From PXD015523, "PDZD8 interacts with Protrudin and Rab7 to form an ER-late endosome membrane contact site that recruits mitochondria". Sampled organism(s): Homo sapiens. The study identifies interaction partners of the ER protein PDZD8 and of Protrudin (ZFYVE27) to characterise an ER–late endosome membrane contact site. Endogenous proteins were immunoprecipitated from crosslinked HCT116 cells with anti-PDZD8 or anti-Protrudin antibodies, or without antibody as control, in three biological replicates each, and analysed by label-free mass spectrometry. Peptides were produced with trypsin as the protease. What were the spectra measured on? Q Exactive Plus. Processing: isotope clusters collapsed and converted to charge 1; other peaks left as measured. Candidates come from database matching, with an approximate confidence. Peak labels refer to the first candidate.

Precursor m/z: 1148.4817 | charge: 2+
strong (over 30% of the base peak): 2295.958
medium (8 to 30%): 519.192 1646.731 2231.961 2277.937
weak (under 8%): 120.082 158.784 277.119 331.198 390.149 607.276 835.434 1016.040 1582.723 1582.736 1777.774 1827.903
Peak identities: y3 = 331.20 | y5 = 607.28 | y14 = 1646.73 | y15 = 1777.77 | b3 = 390.15 | b4 = 519.19 | y14-CH4SO = 1582.74 | prec = 2295.96 | F immonium = 120.08
Call: C[Pyro-carbamidomethyl]VFEMPNENDKLNDM[Oxidation]EPSK
Match probability: 40%